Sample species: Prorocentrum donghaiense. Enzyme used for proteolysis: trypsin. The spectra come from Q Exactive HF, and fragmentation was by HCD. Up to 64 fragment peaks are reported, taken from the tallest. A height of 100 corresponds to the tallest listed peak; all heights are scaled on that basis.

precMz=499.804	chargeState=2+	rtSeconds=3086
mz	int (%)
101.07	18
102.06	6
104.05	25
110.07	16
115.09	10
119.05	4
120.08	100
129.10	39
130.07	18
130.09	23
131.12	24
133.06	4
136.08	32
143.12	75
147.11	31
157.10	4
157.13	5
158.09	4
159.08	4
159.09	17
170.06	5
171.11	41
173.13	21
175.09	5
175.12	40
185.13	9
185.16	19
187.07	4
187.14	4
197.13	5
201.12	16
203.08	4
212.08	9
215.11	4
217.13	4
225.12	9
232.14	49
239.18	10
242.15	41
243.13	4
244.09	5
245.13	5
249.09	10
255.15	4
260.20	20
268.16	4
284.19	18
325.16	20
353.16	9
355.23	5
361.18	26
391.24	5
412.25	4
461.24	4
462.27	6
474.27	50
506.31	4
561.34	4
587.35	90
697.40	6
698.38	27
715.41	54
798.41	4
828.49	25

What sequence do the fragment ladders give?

Charge 2+ and m/z 499.804 put the neutral mass of the precursor at 997.593 Da.

Take water plus a proton (19.018) as the start and read the y series from the C-terminus:
y1 175.12: +156.10 = R
y2 232.14: +57.02 = G
y3 361.18: +129.04 = E
y4 474.27: +113.09 = L/I
y5 587.35: +113.08 = L/I
y6 715.41: +128.06 = Q
y7 828.49: +113.08 = L/I
Delta mass, final y ion to intact peptide (MH+): 170.11 = a gap that fits A + V, or G + L/I (order open)

b series, N-terminal residue first, counted from a proton (1.007):
b2 171.11: +170.10 = a gap that fits A + V, or G + L/I (order open)
b3 284.19: +113.08 = L/I
b4 412.25: +128.06 = Q

These singly charged ions give only part of the sequence: <gap 170.10>LQLLEGR. I and L are not distinguished.

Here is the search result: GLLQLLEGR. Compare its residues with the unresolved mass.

170.10 Da is GL, whose residues add up to 170.106.
Its calculated mass is 997.592 Da, and the precursor gives 997.593.

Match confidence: 99%
Explained peaks: 175.12 [y1], 232.14 [y2], 361.18 [y3], 474.27 [y4], 587.35 [y5], 715.41 [y6], 828.49 [y7], 171.11 [b2], 284.19 [b3], 412.25 [b4], 158.09 [y1-NH3], 215.11 [y2-NH3], 697.40 [y6-H2O], 698.38 [y6-NH3], 143.12 [a2], 159.08 [int(EG-CO)], 187.07 [int(EG)], 225.12 [int(LE-H2O)], 242.15 [int(LQ)], 243.13 [int(LE)], 355.23 [int(LLQ)], 101.07 [Imm-Q], 102.06 [Imm-E]